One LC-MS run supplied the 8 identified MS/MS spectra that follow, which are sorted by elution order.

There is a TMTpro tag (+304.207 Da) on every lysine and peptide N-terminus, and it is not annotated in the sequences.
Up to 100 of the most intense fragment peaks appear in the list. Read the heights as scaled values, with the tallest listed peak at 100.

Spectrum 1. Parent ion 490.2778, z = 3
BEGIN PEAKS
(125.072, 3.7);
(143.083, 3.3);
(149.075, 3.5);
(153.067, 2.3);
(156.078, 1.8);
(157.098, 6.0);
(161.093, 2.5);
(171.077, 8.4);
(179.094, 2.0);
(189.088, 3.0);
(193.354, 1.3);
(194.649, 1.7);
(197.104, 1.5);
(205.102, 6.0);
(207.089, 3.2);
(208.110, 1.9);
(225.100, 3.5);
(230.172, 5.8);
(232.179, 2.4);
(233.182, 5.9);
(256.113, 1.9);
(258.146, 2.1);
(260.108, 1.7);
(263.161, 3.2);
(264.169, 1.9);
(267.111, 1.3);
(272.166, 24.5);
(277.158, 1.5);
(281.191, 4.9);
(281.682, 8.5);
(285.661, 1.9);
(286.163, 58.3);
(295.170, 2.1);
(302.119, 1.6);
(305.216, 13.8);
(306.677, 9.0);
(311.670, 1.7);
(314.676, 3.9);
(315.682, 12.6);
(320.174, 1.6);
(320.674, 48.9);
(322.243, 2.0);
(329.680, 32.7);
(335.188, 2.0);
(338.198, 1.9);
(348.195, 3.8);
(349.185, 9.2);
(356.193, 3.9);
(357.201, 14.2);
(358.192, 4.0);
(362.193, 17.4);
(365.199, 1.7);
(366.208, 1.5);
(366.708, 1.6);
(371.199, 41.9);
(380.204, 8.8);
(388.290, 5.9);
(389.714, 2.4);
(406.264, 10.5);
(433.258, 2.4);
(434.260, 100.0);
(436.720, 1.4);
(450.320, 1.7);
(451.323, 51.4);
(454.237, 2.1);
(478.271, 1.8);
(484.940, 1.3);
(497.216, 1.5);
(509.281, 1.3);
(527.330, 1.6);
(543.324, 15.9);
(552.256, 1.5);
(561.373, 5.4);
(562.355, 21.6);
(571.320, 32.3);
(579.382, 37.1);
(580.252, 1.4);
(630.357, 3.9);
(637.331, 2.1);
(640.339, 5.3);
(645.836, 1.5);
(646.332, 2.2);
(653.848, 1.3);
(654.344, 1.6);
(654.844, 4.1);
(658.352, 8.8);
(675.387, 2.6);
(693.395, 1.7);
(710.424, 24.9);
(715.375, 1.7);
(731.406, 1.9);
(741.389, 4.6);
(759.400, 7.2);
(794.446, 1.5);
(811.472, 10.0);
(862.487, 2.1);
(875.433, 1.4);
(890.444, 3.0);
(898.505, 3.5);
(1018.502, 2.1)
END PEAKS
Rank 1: EHSTMQK
Estimated confidence: 0.99
Other candidates: none close
Share of listed intensity explained: 72% | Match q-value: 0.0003 | Protein's organism: Mus musculus
Ions assigned:
  451.32 y1
  579.38 y2
  710.42 y3
  811.47 y4
  898.51 y5
  434.26 b1
  571.32 b2
  286.16 b2++
  658.35 b3
  329.68 b3++
  759.40 b4
  380.20 b4++
  890.44 b5
  1018.50 b6
  561.37 y2-H2O
  562.36 y2-NH3
  281.68 y2-NH3++
  693.40 y3-NH3
  794.45 y4-NH3
  509.28 y6-H2O++
  277.16 b2-H2O++
  640.34 b3-H2O
  320.67 b3-H2O++
  741.39 b4-H2O
  371.20 b4-H2O++
  436.72 b5-H2O++
  406.26 a1
  543.32 a2
  630.36 a3
  731.41 a4
  161.09 int ST-CO
  171.08 int ST-H2O
  189.09 int ST
  197.10 int HS-CO
  207.09 int HS-H2O
  225.10 int HS
  260.11 int MQ
  305.22 whole tag

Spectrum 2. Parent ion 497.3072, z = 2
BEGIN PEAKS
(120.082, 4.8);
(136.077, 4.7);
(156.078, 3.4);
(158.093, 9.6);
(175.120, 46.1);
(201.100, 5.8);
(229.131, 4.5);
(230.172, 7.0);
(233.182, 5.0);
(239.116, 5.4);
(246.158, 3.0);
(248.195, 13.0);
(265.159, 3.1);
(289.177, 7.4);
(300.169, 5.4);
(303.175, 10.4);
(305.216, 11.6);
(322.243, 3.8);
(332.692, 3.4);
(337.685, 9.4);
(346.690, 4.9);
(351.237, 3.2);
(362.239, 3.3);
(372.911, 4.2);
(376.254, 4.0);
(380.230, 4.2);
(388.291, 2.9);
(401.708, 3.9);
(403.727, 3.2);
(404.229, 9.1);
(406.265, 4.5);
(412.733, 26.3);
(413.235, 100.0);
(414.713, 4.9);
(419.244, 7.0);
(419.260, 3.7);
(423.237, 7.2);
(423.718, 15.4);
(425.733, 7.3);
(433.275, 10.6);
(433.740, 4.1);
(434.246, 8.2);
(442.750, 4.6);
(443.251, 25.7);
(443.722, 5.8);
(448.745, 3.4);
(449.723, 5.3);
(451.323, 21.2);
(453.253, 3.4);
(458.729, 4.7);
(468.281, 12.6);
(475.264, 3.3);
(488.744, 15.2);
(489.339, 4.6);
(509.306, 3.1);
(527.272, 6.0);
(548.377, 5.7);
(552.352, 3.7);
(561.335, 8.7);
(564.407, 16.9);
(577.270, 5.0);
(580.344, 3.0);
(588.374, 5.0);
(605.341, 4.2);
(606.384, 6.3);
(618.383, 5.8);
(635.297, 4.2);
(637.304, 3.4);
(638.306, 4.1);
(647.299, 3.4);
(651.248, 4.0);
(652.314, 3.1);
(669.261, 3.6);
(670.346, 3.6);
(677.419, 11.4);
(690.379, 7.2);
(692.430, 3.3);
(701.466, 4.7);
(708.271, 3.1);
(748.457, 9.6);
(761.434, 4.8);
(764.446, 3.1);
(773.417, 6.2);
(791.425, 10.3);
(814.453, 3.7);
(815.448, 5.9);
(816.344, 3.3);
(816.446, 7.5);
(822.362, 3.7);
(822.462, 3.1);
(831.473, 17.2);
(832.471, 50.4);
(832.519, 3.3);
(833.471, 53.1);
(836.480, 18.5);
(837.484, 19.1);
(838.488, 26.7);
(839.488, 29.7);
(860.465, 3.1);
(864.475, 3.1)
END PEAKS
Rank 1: TLSAAAR
Estimated confidence: 0.90
Other candidates: none close
Share of listed intensity explained: 13% | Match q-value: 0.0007 | Protein's organism: Mus musculus
Ions assigned:
  175.12 y1
  246.16 y2
  475.26 y5
  406.27 b1
  606.38 b3
  677.42 b4
  748.46 b5
  158.09 y1-NH3
  229.13 y2-NH3
  300.17 y3-NH3
  588.37 b3-H2O
  305.22 whole tag

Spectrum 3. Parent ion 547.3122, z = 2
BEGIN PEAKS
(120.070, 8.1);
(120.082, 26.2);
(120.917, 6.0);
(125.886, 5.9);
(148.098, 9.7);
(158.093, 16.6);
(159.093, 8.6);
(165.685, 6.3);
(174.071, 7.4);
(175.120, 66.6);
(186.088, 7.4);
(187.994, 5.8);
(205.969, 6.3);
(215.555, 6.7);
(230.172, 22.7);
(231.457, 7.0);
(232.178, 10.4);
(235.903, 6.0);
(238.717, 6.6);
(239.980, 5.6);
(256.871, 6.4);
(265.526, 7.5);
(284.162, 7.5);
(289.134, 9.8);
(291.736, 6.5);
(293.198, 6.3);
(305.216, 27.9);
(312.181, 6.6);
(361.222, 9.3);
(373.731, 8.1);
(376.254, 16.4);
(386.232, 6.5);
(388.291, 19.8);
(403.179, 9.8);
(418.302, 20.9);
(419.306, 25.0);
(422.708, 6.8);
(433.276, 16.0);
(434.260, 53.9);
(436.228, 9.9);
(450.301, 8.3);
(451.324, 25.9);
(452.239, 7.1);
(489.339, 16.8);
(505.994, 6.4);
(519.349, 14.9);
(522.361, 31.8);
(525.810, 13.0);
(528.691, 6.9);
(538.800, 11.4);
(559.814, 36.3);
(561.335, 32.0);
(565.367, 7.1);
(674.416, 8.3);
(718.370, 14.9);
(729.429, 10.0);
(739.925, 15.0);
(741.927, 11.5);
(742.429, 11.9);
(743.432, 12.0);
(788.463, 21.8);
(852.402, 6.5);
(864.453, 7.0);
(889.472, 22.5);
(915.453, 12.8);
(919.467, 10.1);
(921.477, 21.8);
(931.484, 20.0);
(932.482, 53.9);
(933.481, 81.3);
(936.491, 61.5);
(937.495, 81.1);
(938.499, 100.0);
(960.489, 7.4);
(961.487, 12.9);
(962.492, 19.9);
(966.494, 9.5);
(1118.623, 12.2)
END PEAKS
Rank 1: AGQLNMR
Estimated confidence: 0.95
Other candidates: none close
Share of listed intensity explained: 18% | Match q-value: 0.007 | Protein's organism: Mus musculus
Ions assigned:
  175.12 y1
  718.37 y6
  376.25 b1
  433.28 b2
  561.34 b3
  674.42 b4
  788.46 b5
  158.09 y1-NH3
  289.13 y2-NH3
  403.18 y3-NH3
  538.80 precursor-NH3++
  305.22 whole tag

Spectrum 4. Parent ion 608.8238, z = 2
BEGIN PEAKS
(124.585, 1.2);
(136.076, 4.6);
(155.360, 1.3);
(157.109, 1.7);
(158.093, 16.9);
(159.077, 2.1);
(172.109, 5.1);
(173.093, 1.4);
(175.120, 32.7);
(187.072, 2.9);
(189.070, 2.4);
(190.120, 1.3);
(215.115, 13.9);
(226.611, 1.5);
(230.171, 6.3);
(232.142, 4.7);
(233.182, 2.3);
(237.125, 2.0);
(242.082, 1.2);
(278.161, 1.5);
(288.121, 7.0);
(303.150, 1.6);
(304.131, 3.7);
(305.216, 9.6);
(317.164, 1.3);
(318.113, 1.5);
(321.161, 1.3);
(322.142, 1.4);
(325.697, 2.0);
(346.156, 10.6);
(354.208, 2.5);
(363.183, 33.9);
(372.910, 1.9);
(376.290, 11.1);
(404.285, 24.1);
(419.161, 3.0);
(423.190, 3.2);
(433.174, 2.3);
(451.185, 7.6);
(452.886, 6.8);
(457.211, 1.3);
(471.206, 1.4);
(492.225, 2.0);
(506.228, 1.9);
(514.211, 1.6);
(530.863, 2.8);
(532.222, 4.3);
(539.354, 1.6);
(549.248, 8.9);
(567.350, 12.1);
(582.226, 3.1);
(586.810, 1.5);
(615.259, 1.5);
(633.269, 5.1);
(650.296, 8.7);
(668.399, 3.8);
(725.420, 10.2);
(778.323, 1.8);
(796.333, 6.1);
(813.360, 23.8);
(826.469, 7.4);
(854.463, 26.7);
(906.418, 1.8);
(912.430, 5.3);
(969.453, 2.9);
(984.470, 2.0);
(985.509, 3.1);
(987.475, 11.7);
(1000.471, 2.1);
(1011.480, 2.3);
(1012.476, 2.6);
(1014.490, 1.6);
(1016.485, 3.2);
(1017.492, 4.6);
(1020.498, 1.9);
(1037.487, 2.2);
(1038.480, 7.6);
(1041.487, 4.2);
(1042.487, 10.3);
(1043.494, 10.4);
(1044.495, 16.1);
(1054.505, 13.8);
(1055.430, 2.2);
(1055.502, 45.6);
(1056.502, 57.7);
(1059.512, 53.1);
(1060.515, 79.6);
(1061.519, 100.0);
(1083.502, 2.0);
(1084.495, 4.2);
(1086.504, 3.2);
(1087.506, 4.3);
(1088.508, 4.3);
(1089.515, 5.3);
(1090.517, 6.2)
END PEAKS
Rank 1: VYTGEMGR
Estimated confidence: 0.99
Other candidates: none close
Share of listed intensity explained: 36% | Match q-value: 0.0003 | Protein's organism: Mus musculus
Ions assigned:
  175.12 y1
  232.14 y2
  363.18 y3
  492.23 y4
  549.25 y5
  650.30 y6
  813.36 y7
  404.29 b1
  567.35 b2
  668.40 b3
  725.42 b4
  854.46 b5
  985.51 b6
  157.11 y1-H2O
  158.09 y1-NH3
  215.12 y2-NH3
  346.16 y3-NH3
  532.22 y5-NH3
  633.27 y6-NH3
  796.33 y7-NH3
  376.29 a1
  539.35 a2
  826.47 a5
  288.12 int TGE
  304.13 int YTG-H2O
  318.11 int GEM
  322.14 int YTG
  419.16 int TGEM
  451.19 int YTGE
  136.08 imm Y
  305.22 whole tag

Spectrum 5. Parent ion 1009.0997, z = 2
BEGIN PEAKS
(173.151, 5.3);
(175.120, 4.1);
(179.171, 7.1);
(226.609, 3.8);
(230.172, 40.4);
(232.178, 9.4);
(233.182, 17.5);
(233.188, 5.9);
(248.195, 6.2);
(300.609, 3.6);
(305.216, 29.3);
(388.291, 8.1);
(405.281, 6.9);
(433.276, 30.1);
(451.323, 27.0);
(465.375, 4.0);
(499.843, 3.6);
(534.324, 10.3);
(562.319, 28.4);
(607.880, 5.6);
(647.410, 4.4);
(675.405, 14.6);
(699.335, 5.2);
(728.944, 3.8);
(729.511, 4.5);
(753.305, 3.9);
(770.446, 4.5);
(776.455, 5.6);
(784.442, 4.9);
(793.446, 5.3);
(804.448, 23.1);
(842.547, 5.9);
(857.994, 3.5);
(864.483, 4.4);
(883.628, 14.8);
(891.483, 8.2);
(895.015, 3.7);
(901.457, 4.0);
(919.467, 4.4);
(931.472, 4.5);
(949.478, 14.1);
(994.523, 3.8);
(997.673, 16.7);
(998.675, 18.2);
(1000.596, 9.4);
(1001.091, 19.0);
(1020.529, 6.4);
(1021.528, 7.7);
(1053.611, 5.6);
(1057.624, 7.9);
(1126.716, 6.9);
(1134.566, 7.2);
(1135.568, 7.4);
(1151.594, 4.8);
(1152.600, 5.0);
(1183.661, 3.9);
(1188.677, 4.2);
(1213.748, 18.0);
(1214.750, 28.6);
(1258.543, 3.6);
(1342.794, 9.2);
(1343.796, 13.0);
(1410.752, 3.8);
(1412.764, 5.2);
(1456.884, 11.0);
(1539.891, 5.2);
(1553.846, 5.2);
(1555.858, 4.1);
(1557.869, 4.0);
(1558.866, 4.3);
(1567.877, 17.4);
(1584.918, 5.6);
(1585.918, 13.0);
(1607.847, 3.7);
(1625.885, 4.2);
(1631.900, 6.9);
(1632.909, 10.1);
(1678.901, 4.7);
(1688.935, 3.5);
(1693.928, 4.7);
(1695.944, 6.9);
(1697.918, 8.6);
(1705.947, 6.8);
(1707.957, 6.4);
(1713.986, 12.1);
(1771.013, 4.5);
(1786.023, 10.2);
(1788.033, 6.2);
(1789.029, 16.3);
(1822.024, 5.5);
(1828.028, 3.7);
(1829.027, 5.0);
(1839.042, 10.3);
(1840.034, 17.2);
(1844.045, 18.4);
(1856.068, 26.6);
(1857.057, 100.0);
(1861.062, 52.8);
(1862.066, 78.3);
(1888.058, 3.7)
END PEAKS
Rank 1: QELESENKK
Estimated confidence: 0.99
Other candidates: none close
Share of listed intensity explained: 28% | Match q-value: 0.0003
Ions assigned:
  451.32 y1
  883.63 y2
  997.67 y3
  1126.72 y4
  1213.75 y5
  1342.79 y6
  1584.92 y8
  433.28 b1
  562.32 b2
  675.41 b3
  804.45 b4
  891.48 b5
  1020.53 b6
  1134.57 b7
  405.28 a1
  534.32 a2
  647.41 a3
  776.46 a4
  305.22 whole tag
  998.68 y3 iso1
  1021.53 b6 iso1
  1135.57 b7 iso1
  1343.80 y6 iso1

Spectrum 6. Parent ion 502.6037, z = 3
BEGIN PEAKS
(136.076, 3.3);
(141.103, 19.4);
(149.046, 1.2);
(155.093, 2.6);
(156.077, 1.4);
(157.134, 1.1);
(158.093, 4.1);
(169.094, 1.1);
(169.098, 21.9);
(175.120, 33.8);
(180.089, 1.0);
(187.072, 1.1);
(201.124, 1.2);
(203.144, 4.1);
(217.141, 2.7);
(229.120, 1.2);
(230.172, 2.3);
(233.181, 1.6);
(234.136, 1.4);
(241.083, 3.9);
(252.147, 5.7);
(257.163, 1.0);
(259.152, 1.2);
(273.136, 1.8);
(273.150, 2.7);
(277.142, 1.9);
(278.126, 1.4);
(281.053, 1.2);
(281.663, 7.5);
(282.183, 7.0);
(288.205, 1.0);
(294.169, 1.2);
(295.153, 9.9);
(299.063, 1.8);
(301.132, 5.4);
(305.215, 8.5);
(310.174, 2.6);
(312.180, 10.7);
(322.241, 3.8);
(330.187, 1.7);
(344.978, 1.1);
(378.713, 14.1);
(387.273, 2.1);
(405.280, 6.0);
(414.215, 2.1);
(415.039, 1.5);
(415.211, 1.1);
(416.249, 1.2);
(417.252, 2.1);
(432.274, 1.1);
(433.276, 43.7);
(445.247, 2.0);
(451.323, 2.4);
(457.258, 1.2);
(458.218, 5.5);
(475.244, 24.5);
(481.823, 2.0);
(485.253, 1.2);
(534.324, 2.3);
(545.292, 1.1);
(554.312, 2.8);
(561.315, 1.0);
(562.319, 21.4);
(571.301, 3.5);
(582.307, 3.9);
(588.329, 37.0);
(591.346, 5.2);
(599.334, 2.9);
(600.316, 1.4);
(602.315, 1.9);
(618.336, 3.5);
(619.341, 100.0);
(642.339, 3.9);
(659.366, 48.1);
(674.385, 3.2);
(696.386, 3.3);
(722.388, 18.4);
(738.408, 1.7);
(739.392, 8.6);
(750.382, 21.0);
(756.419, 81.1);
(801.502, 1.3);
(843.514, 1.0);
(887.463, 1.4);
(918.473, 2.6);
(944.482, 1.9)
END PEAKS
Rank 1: QEGMPALYHR
Estimated confidence: 0.99
Other candidates: none close
Share of listed intensity explained: 86% | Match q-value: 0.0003 | Protein's organism: Mus musculus
Ions assigned:
  175.12 y1
  312.18 y2
  475.24 y3
  588.33 y4
  659.37 y5
  330.19 y5++
  756.42 y6
  378.71 y6++
  887.46 y7
  944.48 y8
  433.28 b1
  562.32 b2
  619.34 b3
  750.38 b4
  918.47 b6
  158.09 y1-NH3
  294.17 y2-H2O
  295.15 y2-NH3
  458.22 y3-NH3
  571.30 y4-NH3
  642.34 y5-NH3
  739.39 y6-NH3
  545.29 b2-NH3
  602.32 b3-NH3
  405.28 a1
  534.32 a2
  591.35 a3
  722.39 a4
  141.10 int PA-CO
  169.10 int PA
  187.07 int EG
  273.14 int YH-CO
  282.18 int PAL
  301.13 int YH
  414.22 int LYH
  445.25 int PALY
  485.25 int ALYH
  582.31 int PALYH
  136.08 imm Y
  305.22 whole tag

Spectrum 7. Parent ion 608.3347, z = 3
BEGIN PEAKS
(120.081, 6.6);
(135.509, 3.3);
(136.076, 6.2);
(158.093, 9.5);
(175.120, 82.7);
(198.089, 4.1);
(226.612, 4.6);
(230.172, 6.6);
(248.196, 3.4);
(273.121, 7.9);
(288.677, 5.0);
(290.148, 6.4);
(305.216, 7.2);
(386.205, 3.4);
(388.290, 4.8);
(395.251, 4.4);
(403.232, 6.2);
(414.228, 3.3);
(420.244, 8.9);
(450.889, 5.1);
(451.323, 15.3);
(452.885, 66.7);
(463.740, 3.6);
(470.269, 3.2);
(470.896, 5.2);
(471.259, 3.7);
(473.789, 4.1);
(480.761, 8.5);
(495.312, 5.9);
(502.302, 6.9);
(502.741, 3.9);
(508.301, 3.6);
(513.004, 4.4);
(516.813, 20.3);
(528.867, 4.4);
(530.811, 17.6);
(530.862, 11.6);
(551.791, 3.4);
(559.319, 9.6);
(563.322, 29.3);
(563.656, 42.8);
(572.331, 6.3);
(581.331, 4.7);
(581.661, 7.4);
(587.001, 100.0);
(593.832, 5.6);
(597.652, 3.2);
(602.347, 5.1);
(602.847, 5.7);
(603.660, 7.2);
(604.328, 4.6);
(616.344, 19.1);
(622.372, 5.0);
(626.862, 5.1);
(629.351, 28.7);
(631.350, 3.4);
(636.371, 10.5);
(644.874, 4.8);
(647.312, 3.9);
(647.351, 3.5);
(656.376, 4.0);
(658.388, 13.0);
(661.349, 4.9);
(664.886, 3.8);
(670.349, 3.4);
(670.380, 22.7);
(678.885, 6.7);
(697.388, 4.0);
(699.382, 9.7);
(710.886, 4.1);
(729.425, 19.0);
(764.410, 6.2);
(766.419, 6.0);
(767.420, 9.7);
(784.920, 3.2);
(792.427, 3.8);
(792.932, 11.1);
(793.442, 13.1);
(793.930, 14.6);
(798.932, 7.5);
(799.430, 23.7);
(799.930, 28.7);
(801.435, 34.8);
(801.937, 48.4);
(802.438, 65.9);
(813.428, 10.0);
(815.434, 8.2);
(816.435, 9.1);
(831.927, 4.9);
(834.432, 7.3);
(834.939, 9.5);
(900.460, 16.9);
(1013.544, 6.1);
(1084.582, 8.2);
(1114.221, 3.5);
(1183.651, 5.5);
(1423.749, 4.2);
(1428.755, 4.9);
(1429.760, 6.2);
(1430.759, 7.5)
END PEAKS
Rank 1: DRVALSNM(+15.99)NVIDR
Estimated confidence: 0.99
Other candidates: none close
Share of listed intensity explained: 35% | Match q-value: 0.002 | Protein's organism: Mus musculus
Ions assigned:
  175.12 y1
  290.15 y2
  403.23 y3
  502.30 y4
  616.34 y5
  420.24 b1
  288.68 b2++
  473.79 b6++
  530.81 b7++
  604.33 b8++
  661.35 b9++
  710.89 b10++
  767.42 b11++
  158.09 y1-NH3
  273.12 y2-NH3
  386.21 y3-NH3
  699.38 y6-CH4SO
  813.43 y7-CH4SO
  900.46 y8-CH4SO
  1013.54 y9-CH4SO
  1084.58 y10-CH4SO
  1183.65 y11-CH4SO
  559.32 b2-NH3
  658.39 b3-NH3
  729.43 b4-NH3
  816.44 b12-NH3++
  587.00 precursor-CH4SO+++
  305.22 whole tag

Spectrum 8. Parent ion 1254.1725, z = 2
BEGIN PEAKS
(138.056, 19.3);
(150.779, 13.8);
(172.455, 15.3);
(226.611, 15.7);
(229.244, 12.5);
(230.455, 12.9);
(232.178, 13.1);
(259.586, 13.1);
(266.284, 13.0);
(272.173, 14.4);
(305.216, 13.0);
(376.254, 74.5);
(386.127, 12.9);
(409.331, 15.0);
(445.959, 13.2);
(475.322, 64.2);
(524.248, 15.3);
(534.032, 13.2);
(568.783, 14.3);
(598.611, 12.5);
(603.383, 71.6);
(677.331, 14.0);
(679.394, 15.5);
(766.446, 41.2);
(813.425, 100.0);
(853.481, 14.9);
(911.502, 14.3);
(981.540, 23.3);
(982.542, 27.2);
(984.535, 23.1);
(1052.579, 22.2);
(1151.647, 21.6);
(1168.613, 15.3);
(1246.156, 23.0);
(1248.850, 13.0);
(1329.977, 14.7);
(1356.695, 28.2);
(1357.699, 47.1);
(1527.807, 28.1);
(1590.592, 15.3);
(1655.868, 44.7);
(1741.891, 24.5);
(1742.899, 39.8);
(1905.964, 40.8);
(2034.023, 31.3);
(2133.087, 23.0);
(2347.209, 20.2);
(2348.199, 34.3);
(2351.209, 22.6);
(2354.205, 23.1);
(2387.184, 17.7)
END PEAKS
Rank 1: AVQYSGAAVTSGGAAVPSGGAATPR
Estimated confidence: 0.90
Other candidates: none close
Share of listed intensity explained: 46% | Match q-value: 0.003 | Protein's organism: Mus musculus
Ions assigned:
  272.17 y2
  813.43 y9
  1168.61 y14
  1356.70 y16
  1741.89 y21
  376.25 b1
  475.32 b2
  603.38 b3
  766.45 b4
  853.48 b5
  981.54 b7
  1052.58 b8
  1151.65 b9
  305.22 whole tag
  982.54 b7 iso1
  1742.90 y21 iso1

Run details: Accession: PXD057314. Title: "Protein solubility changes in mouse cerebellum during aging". The sample derives from Mus musculus. Experimental condition: run type: fraction series; material: cerebellum; fraction: 64. Protein digestion was performed with trypsin. Fragment spectra were generated by HCD and measured on Orbitrap Exploris 480.